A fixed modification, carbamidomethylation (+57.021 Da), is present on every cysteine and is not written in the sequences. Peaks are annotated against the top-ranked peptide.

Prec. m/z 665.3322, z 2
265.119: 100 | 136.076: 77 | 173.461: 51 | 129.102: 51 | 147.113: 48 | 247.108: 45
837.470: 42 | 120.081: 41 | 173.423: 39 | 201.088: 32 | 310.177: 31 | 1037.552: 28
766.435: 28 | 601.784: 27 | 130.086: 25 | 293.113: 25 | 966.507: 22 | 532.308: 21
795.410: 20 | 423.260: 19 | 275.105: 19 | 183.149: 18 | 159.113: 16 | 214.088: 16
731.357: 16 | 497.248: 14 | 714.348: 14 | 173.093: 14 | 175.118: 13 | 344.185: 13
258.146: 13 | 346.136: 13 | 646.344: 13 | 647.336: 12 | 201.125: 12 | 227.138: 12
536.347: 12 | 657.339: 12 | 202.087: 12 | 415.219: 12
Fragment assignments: 147.113 y1 +K, 310.177 y2 +Y, 423.260 y3 +L, 536.347 y4 +L, 766.435 y6 +TE, 837.470 y7 +A, 966.507 y8 +E, 1037.552 y9 +A, 293.113 b2 +EY, 129.102 y1-H2O, 130.086 y1-NH3, 275.105 b2-H2O, 346.136 b3-H2O, 265.119 a2, 173.093 internal-AT, 201.088 internal-AE, 415.219 internal-ATEL, 136.076 imm. Y
Possible identities: {"EYAEATELLYK": 0.99}
Elemental formula: C61H92N12O21 | Theoretical neutral mass: 1328.6500 Da | Precursor error: -0.1 ppm | Intensity explained: 57% | Taxon: Fusobacterium nucleatum | Neutral mass: 1328.650 Da

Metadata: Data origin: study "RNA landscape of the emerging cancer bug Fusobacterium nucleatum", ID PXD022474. The sample was obtained from Fusobacterium nucleatum subsp. nucleatum ATCC 23726. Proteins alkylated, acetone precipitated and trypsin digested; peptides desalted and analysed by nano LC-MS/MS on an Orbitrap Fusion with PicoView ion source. Sample details: strain: ATCC 23726. The proteins underwent trypsin digestion. These are HCD spectra acquired on Orbitrap Fusion.